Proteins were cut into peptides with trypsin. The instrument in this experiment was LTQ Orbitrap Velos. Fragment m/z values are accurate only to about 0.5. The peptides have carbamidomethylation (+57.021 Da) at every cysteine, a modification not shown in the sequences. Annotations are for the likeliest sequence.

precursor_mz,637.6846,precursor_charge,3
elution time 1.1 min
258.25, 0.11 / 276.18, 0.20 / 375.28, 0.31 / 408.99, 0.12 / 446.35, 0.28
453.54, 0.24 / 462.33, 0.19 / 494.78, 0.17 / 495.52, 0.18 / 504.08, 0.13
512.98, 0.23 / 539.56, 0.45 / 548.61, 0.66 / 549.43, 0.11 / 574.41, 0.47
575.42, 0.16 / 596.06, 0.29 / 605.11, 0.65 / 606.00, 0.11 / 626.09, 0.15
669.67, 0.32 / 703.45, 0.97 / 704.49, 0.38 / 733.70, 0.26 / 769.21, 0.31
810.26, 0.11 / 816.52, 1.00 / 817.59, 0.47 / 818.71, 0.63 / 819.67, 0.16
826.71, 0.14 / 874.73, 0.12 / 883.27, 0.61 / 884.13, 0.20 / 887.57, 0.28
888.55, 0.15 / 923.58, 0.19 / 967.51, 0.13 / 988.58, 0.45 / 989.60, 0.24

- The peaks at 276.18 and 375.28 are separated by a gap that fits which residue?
  With a residue mass of 99.07, valine (V) matches the gap of 99.10.

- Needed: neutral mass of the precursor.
  Evaluating 3 × (m/z − 1.00728) gives 1910.032 Da.

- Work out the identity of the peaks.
  276.18 y2, 375.28 y3, 446.35 y4, 574.41 y5, 703.45 y6, 816.52 y7, 408.99 y7^2, 887.57 y8, 988.58 y9, 494.78 y9^2, 923.58 b9, 462.33 b9^2, 512.98 b10^2, 548.61 b11^2, 605.11 b12^2, 669.67 b13^2, 733.70 b14^2, 769.21 b15^2, 818.71 b16^2, 883.27 b17^2, 258.25 y2-18, 826.71 y16-18^2, 453.54 b9-18^2, 504.08 b10-18^2, 539.56 b11-18^2, 596.06 b12-18^2, 575.42 y5+i, 704.49 y6+i, 817.59 y7+i, 888.55 y8+i, 989.60 y9+i

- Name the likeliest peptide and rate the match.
  1. LKQPANATVTAIEQAVEK	confident

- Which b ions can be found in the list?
  b9, b10, b11, b12, b13, b14, b15, b16 and b17.

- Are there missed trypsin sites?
  Yes, 1; the enzyme did not cut after K2.